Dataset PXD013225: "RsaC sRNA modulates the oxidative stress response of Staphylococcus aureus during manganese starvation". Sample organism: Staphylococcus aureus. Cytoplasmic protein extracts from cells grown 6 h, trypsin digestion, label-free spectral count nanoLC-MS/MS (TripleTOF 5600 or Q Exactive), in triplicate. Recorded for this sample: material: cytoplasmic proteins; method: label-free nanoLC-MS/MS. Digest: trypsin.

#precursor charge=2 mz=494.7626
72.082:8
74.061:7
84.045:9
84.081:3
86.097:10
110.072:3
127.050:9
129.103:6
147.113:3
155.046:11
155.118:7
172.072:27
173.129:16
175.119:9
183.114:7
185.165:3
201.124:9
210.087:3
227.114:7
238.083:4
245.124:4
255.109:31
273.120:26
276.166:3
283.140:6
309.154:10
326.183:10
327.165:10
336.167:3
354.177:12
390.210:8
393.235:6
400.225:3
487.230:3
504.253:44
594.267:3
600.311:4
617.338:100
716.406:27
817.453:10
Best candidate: GNTVINNTR
Est. probability: 0.99
Alternative assignments: n/a
PTMs: none
Calculated monoisotopic mass: 987.5098 Da
Mass error: +0.9 ppm
Intensity explained: 78%
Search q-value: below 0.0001
Precursor neutral mass: 987.511 Da
Order taken from the database: G1-N2
Fragment matches: 72.082 is imm(V) | 74.061 is imm(T) | 86.097 is imm(L/I) | 155.046 is b2-NH3 | 172.072 is b2 | 173.129 is int. TV-CO | 175.119 is y1 | 183.114 is int. TV-H2O | 201.124 is int. TV | 245.124 is a3 | 255.109 is b3-H2O | 273.120 is b3 | 276.166 is y2 | 354.177 is b4-H2O | 390.210 is y3 | 400.225 is y7-H2O++ | 487.230 is y4-NH3 | 504.253 is y4 | 600.311 is y5-NH3 | 617.338 is y5 | 716.406 is y6 | 817.453 is y7